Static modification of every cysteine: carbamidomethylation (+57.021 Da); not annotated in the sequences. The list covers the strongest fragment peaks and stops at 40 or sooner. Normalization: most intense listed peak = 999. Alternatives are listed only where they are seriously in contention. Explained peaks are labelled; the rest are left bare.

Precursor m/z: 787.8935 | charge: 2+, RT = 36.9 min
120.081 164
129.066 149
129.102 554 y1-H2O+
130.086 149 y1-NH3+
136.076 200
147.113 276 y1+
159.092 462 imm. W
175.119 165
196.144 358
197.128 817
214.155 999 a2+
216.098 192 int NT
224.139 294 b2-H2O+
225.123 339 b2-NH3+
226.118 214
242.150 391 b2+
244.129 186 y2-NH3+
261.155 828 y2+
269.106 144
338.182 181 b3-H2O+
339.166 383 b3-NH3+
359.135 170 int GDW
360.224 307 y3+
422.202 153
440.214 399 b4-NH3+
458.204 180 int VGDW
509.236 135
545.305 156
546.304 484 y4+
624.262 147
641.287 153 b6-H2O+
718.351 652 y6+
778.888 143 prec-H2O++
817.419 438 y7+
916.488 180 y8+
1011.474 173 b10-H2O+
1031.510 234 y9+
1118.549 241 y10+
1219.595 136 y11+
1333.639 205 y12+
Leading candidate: QLNTSDVVGDWVNK - 0.99
Calculated mass: 1573.7736 Da; Mass error: -0.8 ppm; Backbone bonds with an ion: 11 of 13; Source protein: Tyrosine--tRNA ligase (tyrS, B6EHW3); Organism: Aliivibrio salmonicida; Order not fixed by the main ion series: Q1-L2, G9-D10

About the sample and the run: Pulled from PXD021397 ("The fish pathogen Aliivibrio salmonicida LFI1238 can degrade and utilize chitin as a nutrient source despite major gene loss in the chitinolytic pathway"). This one is from Aliivibrio salmonicida LFI1238. Recorded for this sample: strain: LFI1238; medium: minimal medium with 1% beta-chitin as sole carbon source; time: mid-exponential phase. The digestion used trypsin. The fragmentation method was HCD, and the measurements were made on Q Exactive.